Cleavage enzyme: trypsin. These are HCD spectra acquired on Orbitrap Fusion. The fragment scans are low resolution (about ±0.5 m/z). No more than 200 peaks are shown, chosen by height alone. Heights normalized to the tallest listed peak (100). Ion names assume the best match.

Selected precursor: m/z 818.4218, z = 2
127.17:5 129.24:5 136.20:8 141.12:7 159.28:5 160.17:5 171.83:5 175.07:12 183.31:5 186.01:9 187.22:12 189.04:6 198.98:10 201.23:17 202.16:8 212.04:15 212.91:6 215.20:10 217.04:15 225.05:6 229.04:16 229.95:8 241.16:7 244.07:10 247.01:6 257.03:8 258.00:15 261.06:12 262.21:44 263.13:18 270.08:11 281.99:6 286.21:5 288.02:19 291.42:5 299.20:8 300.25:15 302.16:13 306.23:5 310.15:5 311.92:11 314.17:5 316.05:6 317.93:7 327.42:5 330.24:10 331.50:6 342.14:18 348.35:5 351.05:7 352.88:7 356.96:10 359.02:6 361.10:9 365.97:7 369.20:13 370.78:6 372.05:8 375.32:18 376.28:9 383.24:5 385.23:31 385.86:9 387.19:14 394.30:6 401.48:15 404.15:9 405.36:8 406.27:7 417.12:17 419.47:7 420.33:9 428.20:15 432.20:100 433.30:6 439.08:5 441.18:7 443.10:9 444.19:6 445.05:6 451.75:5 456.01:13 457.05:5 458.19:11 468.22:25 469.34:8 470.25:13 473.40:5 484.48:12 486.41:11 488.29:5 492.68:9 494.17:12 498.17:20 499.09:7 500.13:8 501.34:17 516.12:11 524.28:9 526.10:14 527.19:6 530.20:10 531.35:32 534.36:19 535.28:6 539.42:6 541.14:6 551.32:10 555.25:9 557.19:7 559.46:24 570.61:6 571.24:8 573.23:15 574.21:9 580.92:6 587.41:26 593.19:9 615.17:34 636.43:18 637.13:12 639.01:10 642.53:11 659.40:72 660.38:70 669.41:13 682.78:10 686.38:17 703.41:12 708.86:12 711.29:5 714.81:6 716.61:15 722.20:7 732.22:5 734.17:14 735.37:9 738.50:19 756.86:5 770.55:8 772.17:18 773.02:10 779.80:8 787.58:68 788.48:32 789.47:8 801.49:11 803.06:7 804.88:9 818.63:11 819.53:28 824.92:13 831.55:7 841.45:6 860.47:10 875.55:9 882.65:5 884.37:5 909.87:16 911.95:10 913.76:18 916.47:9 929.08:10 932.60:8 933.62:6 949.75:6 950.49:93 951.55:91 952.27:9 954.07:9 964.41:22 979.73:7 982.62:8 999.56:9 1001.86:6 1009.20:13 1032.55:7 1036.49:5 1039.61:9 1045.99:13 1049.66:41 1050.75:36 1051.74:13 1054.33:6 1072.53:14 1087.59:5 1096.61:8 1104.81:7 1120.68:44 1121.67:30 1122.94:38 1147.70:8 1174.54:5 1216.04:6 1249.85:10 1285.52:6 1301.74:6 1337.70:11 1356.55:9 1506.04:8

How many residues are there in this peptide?
It has 15 residues.

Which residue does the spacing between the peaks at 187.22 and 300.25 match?
Difference 113.03, in line with leucine or isoleucine (L/I) (residue mass 113.08).

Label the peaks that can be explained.
y1 at 175.07, y2 at 262.21, y3 at 375.32, y4 at 432.20, y5 at 531.35, y6 at 659.40, y7 at 787.58, y7(2+) at 394.30, y8 at 950.49, y9 at 1049.66, y10 at 1120.68, y11 at 1249.85, b2 at 187.22, b3 at 300.25, b4 at 387.19, b6 at 587.41, b7 at 686.38, y8-H2O at 932.60, b4-H2O at 369.20, b10-H2O at 1087.59, a5 at 488.29, immonium Y at 136.20, y4 iso1 at 433.30, y7 iso1 at 788.48, y10 iso1 at 1121.67

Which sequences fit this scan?
- ADLSEAVYQQVGLSR (confidence 0.99)

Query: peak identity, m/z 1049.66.
At m/z 1049.66 the ion is y9, which denotes the last 9 residues (VYQQVGLSR), charge 1+.

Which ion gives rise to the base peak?
m/z 432.20 represents y4, namely the last 4 residues (GLSR), charge 1+.

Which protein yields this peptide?
Integration host factor subunit alpha (ihfA, A9W4E5), residues 9 to 23.